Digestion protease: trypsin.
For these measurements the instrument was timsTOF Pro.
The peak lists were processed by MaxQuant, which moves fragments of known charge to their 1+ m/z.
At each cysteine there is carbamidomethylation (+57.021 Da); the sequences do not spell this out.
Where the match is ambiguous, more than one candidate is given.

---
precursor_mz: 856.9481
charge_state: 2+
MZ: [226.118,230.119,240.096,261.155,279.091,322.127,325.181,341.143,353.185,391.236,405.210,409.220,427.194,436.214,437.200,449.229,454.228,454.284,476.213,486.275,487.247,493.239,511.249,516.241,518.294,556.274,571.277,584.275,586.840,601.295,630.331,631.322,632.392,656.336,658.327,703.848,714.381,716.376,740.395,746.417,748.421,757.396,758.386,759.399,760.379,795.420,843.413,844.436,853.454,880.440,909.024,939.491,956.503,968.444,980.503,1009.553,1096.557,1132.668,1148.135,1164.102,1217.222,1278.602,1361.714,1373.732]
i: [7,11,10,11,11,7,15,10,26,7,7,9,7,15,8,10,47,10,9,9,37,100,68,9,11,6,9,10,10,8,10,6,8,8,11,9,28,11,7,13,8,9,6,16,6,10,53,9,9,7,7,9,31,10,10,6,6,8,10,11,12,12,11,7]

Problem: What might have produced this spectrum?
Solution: [Gln->pyro-Glu]-QQLTGFVIELNPENK
Posterior probability: 0.99
Runners-up: none

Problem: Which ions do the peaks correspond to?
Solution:
- b2, 240.096
- y2, 261.155
- a3, 325.181
- NPE internal, 341.143
- b3, 353.185
- TGFV internal, 405.210
- b4-18, 436.214
- b4-17, 437.200
- b4, 454.228
- y4, 487.247
- b5-18, 493.239
- b5, 511.249
- y5-17, 584.275
- y5, 601.295
- y11^2, 630.331
- b6, 658.327
- y6, 714.381
- b7, 757.396
- y7, 843.413
- b8-17, 853.454
- y8-17, 939.491
- y8, 956.503

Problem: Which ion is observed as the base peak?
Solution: You are looking at b5-18 at m/z 493.239, which corresponds to the first 5 residues (QQLTG), charge 1+ after loss of water.

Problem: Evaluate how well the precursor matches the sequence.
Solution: Theory gives m/z 856.9463; the error is then +2.1 ppm.